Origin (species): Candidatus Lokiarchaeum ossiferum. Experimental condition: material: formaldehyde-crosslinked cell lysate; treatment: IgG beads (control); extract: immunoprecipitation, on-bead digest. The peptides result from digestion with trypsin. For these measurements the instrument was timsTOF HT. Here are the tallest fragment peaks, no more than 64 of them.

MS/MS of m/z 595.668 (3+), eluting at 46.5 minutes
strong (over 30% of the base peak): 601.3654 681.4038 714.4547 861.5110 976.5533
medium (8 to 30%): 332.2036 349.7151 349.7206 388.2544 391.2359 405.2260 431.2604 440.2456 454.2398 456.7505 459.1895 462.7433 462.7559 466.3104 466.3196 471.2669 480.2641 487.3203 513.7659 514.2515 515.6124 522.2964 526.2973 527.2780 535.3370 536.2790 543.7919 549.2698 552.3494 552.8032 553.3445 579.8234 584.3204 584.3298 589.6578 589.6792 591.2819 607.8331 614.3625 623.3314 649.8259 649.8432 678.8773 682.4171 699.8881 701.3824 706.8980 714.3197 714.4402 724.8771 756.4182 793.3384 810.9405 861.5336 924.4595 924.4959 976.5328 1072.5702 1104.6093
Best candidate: VRPISQQDFLNVIQK
Estimated probability: 99%
Modified residues: none; Chemical formula: C80H133N23O23; Theoretical neutral mass: 1783.9945 Da; Matched intensity: 65%; Cleavages seen: 9 of 14; Stretches of unproven order: V1-I4, I13-K15
Assigned peaks: 388.25 (y3), 487.32 (y4), 601.37 (y5), 714.45 (y6), 861.51 (y7), 431.26 (y7(2+)), 976.55 (y8), 1104.61 (y9), 552.80 (y9(2+)), 466.31 (b4), 553.34 (b5), 681.40 (b6), 924.50 (b8), 462.74 (b8(2+)), 536.28 (b9(2+)), 649.84 (b11(2+)), 584.33 (y5-NH3), 480.26 (y8-NH3(2+)), 543.79 (y9-H2O(2+)), 607.83 (y10-H2O(2+)), 756.42 (y13-H2O(2+)), 535.34 (b5-H2O), 332.20 (b6-H2O(2+)), 454.24 (b8-NH3(2+)), 527.28 (b9-H2O(2+)), 584.32 (b10-NH3(2+)), 810.94 (b14-H2O(2+)), 589.68 (parent-H2O(3+))